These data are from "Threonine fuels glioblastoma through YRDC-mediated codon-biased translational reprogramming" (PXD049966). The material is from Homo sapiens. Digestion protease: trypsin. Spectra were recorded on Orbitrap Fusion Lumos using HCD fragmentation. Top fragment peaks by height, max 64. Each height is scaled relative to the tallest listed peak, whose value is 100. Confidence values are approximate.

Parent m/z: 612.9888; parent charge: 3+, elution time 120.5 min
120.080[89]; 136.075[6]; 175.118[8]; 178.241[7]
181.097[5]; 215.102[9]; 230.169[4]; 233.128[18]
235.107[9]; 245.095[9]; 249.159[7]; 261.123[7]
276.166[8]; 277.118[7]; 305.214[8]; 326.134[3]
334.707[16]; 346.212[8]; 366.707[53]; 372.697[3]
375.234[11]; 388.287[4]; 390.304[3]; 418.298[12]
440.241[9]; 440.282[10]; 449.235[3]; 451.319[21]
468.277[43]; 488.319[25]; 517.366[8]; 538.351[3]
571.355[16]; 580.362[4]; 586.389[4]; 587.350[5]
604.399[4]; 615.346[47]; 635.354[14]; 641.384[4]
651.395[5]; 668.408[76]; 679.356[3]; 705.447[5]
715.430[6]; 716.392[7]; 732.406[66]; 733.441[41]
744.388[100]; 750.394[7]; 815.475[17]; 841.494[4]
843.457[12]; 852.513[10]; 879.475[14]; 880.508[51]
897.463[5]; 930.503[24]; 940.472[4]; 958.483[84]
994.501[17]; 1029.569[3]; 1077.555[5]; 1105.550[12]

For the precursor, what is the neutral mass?
In daltons, 1835.945, from (m/z − 1.00728) × 3.

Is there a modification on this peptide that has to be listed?
The answer is yes: a TMTpro tag on the N-terminus and oxidation on M8.

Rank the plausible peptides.
(tmtpro)-YFEVDFPM(ox)IVTR
Confidence: firm

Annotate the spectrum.
120.080 → imm F
136.075 → imm Y
175.118 → y1+
215.102 → internal VD
245.095 → internal PM(ox)
276.166 → y2+
277.118 → internal FE
305.214 → whole tag
334.707 → y6-CH4SO++
366.707 → y6++
375.234 → y3+
440.241 → y7++
440.282 → a1+
468.277 → b1+
488.319 → y4+
571.355 → y5-CH4SO+
587.350 → a2+
615.346 → b2+
635.354 → y5+
668.408 → y6-CH4SO+
716.392 → a3+
732.406 → y6+
744.388 → b3+
815.475 → y7-CH4SO+
843.457 → b4+
879.475 → y7+
930.503 → y8-CH4SO+
940.472 → b5-H2O+
958.483 → b5+
994.501 → y8+
1029.569 → y9-CH4SO+
1077.555 → a6+
1105.550 → b6+

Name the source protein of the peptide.
Leucine carboxyl methyltransferase 1 (LCMT1, Q9UIC8), residues 118 to 129.

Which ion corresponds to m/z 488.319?
m/z 488.319 is identified as y4+, representing the last 4 residues (IVTR), charge 1+.

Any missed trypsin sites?
Missed sites: 0.